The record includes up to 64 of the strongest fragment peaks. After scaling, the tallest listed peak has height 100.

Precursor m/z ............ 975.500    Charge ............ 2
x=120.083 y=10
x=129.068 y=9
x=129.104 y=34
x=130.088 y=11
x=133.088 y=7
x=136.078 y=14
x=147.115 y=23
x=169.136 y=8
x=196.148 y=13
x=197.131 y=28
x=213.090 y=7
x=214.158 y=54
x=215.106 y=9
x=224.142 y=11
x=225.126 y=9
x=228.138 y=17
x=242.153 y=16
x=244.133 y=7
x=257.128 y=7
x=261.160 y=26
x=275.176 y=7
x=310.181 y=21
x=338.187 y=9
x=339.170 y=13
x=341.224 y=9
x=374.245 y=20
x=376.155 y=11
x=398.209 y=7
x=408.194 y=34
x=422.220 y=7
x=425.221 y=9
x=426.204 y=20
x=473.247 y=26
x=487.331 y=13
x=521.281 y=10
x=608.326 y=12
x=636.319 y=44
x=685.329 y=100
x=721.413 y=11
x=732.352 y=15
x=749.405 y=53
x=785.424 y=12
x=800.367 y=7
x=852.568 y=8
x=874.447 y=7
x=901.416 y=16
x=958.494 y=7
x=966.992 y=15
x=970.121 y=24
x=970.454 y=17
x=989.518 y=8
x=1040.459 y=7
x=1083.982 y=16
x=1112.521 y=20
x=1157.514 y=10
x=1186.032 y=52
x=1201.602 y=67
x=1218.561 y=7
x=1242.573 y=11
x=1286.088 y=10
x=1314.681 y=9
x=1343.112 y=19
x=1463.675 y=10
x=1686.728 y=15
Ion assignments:
- 147.115: y1 +K
- 261.160: y2 +N
- 374.245: y3 +L
- 487.331: y4 +I
- 989.518: y8
- 1201.602: y10 +PD
- 1314.681: y11 +I
- 215.106: b2 +DV
- 636.319: b6
- 749.405: b7 +I
- 1463.675: b13
- 129.104: y1-H2O
- 130.088: y1-NH3
- 244.133: y2-NH3
- 310.181: b3-H2O
- 608.326: a6
- 721.413: a7
- 966.992: p-NH3(2+)
- 341.224: internal-ILN
- 422.220: internal-IGNH
Top candidate: DVIGNHIPDNSWDILNK (very strong)
Calculated monoisotopic mass: 1948.9643 Da; Explained intensity: 36%; Bond coverage: 8 of 16; From protein: Protein DltD (dltD, A0A291KH91); Precursor neutral mass: 1948.985 Da; Residues the ladder does not order: D1-V2, I3-H6, P8-D9, N10-D13

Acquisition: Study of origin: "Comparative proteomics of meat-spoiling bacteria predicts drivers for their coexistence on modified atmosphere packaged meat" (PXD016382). Sample details: material: bacterial cells; medium: meat simulation medium; time: exponential growth phase. The proteins underwent trypsin digestion. Acquisition details: instrument Q Exactive HF-X, fragmentation HCD.